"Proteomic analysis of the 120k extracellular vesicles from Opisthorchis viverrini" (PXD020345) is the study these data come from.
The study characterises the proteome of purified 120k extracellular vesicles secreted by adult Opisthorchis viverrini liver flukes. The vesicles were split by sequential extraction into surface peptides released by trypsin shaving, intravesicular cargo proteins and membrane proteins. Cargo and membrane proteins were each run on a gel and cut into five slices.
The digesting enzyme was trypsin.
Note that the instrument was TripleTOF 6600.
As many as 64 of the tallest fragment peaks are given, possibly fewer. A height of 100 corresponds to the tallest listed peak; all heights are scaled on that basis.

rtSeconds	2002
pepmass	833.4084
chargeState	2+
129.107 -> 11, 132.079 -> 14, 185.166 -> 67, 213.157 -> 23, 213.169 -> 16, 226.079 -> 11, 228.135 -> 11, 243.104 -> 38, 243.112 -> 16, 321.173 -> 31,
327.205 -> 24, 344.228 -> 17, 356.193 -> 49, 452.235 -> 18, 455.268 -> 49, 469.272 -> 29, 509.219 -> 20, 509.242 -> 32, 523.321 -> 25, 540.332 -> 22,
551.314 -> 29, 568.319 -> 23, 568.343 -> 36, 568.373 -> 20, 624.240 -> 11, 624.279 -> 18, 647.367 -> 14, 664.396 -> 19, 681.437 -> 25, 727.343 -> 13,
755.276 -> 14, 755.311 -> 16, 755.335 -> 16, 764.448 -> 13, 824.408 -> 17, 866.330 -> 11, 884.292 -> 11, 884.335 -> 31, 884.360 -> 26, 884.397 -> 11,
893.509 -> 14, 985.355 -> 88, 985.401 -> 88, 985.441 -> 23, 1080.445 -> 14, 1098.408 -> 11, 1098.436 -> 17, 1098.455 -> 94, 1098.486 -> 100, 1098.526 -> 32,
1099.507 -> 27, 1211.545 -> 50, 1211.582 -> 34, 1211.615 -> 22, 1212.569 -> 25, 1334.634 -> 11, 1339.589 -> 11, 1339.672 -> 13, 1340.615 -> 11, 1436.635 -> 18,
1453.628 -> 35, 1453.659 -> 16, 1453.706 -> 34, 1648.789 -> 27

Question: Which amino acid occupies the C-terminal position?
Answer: K = lysine.

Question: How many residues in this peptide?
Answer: Its length is 15 residues.

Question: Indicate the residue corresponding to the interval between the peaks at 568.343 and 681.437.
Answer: Observed 113.094, residue mass 113.084, matched to leucine or isoleucine (L/I).

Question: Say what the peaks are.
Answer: {"y3": 321.17, "y5": 509.24, "y6": 624.28, "y7": 755.31, "y8": 884.36, "y9": 985.40, "y10": 1098.49, "y11": 1211.58, "y13": 1453.66, "y13^2": 727.34, "b2": 213.16, "b3": 327.21, "b4": 455.27, "b5": 568.34, "b6": 681.44, "y8-H2O": 866.33, "y13-NH3": 1436.64, "b5-NH3": 551.31, "b6-NH3": 664.40, "b8-H2O": 893.51, "a2": 185.17, "p-H2O^2": 824.41, "internal IN": 228.14, "internal NQ": 243.11, "internal INQ": 356.19}

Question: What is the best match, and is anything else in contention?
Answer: VINQLLTEMDGMSSK [almost certain, 99%]

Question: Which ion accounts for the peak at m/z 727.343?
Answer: At m/z 727.343 the ion is y13^2, which denotes the last 13 residues (NQLLTEMDGMSSK), charge 2+.

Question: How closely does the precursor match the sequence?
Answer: That is an error of -5.5 ppm, since the calculated m/z is 833.4129.

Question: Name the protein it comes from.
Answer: vesicle-fusing ATPase (X801_07945, A0A1S8WPB3), residues 585 to 599; the same sequence is also encoded elsewhere (other genes: 1).

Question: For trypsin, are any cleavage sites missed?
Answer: No missed sites.